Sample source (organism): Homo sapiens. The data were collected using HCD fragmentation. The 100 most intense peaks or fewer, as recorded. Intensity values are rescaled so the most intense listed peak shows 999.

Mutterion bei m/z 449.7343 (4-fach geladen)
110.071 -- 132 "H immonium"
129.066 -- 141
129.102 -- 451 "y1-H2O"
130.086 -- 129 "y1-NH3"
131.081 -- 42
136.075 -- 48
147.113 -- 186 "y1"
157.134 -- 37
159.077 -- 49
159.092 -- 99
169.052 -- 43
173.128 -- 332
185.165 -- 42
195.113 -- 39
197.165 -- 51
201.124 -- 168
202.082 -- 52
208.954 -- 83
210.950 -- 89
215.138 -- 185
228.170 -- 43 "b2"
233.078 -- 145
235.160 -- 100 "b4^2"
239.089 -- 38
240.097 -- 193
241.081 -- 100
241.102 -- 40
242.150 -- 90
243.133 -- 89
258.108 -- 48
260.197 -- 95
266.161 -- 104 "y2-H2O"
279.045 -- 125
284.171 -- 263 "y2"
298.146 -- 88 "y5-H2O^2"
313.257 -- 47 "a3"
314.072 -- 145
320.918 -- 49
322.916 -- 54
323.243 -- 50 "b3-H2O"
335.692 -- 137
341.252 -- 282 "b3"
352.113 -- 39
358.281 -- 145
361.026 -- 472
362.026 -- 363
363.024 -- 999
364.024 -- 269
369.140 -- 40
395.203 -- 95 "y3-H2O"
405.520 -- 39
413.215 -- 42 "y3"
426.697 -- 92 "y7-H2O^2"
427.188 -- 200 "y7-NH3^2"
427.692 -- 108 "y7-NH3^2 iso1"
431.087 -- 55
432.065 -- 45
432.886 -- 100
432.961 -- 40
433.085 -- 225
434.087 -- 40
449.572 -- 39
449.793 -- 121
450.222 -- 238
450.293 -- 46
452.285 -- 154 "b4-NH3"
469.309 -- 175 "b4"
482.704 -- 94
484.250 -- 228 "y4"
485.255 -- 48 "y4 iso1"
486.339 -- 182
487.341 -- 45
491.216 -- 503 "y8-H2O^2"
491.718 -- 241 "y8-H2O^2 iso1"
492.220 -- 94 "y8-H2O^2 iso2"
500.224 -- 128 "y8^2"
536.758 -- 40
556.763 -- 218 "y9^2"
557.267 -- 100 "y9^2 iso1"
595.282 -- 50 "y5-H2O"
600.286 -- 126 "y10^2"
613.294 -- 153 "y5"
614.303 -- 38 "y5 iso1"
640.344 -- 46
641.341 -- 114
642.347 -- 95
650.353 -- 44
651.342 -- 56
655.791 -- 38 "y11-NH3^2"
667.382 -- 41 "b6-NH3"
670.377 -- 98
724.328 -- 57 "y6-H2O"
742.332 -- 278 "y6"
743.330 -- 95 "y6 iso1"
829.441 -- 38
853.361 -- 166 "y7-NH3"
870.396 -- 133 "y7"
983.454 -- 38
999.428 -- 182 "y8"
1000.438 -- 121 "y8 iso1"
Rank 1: KVIQQSLEQEEAEHK [confident]
PTMs: none
Error: -1.7 ppm
Cleavages seen: 13 of 14
From protein: Rho-associated protein kinase 2 (ROCK2, O75116)
Protein's organism: Homo sapiens
Order taken from the database: K1-V2